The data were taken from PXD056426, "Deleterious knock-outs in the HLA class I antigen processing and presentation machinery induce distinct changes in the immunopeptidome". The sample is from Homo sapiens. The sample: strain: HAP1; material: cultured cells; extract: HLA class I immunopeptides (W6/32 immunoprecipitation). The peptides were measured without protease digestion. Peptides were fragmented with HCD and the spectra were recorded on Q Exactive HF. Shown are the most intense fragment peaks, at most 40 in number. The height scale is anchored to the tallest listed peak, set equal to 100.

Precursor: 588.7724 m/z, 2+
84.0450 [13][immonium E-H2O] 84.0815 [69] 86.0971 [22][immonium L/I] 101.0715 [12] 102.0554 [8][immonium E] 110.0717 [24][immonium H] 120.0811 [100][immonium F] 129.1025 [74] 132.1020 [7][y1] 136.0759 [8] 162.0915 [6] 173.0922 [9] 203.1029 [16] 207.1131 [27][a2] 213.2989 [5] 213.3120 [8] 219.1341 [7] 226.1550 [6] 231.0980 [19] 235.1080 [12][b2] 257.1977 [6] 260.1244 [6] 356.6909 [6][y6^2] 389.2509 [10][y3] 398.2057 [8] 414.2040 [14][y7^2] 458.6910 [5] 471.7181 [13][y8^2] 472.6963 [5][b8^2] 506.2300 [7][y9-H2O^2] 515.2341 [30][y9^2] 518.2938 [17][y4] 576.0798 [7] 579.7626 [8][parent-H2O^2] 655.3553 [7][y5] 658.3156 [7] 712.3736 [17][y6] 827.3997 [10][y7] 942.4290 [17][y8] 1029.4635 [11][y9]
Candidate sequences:
* FSDDGHERTL | firm
Modified residues: none
Precursor error: +8.1 ppm
Bond coverage: 9 of 9
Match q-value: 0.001
Source protein: Sialate:O-sulfotransferase 1 (WSCD1, Q658N2)
Residues: 149-158
Stretches of unproven order: none